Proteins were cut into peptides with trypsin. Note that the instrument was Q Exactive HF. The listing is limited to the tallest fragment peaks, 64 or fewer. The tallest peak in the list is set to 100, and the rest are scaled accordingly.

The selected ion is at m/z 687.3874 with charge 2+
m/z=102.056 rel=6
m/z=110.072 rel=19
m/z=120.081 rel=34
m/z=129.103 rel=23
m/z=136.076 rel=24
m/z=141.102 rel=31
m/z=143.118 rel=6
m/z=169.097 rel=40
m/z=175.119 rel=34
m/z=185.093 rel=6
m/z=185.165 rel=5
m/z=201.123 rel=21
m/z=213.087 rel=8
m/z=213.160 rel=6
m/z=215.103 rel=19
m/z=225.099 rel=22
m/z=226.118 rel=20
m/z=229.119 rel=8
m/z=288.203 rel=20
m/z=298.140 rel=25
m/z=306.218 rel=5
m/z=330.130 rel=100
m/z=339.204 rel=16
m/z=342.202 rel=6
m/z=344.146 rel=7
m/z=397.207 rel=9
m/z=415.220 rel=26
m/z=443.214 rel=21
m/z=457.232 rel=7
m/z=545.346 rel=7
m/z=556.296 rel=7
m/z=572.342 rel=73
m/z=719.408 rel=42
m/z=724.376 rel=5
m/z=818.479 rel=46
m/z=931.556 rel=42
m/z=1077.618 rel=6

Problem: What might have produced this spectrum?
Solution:
1) VDDIIVFPQLSK: 0.99

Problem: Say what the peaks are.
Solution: b3 = 330.130, y5 = 572.342, y7 = 818.479, y6 = 719.408, y8 = 931.556, imm F = 120.081, a4 = 415.220, y1-H2O = 129.103, internal LS = 201.123, b4 = 443.214, internal PQ = 226.118, b2 = 215.103, internal PQL = 339.204, internal DI = 229.119, internal DDII = 457.232, b5 = 556.296, internal DDI = 344.146, internal IV = 213.160, internal DII = 342.202, internal IV-CO = 185.165

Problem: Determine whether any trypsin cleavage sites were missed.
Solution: No, none.